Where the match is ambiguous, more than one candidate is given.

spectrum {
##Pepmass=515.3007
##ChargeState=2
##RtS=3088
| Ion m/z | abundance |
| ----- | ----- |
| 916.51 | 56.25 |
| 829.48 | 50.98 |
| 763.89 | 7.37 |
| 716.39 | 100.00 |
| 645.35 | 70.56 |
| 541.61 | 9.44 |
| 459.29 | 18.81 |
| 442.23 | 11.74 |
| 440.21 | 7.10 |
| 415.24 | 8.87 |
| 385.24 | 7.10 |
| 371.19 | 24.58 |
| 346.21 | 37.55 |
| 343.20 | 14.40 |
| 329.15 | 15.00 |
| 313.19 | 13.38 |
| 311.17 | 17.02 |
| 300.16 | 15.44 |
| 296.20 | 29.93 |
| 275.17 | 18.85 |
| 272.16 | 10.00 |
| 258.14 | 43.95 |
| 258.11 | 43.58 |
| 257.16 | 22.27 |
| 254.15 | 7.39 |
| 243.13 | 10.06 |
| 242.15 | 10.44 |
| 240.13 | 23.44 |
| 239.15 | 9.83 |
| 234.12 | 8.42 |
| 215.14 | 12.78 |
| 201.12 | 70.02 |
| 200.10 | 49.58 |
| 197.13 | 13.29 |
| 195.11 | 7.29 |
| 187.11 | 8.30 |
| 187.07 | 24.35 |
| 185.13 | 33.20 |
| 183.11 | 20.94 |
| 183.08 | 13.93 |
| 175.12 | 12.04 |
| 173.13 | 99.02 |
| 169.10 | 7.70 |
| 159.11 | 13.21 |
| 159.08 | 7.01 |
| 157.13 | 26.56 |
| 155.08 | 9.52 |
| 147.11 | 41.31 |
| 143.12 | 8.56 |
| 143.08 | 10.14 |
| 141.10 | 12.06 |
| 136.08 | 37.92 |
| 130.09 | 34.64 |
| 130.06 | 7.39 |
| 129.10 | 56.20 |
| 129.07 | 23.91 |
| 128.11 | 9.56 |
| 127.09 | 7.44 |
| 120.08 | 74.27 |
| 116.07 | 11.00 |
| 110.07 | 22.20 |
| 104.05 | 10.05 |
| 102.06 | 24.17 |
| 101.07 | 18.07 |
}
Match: ISIAGEIAQK (99%)
Mods: none | Molecular formula: C45H80N12O15 | Calculated monoisotopic mass: 1028.5866 Da | Mass error: +0.2 ppm | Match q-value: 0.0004 | Order not shown by the fragments: G5-E6
Annotation:
147.11,y1
275.17,y2
346.21,y3
459.29,y4
645.35,y6
716.39,y7
829.48,y8
415.24,y8²⁺
916.51,y9
201.12,b2
385.24,b4
129.10,y1-H2O
130.09,y1-NH3
257.16,y2-H2O
258.14,y2-NH3
183.11,b2-H2O
296.20,b3-H2O
173.13,a2
129.07,int AG
157.13,int IA-CO
159.08,int GE-CO
185.13,int IA
187.07,int GE
200.10,int AQ
215.14,int EI-CO
242.15,int IAG
243.13,int EI
254.15,int SIA-H2O
258.11,int AGE
272.16,int SIA
300.16,int GEI
313.19,int IAQ
371.19,int IAGE
442.23,int EIAQ
101.07,immonium Q
102.06,immonium E

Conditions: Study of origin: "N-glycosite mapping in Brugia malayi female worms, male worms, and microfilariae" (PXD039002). The sample under study is from Brugia malayi. Experimental condition: material: microfilariae; time: microfilariae; treatment: PNGase F deglycosylation in 18O water; extract: total tryptic peptides (no enrichment). Proteolysis was carried out with trypsin. Peptides were fragmented with HCD and the spectra were recorded on Q Exactive.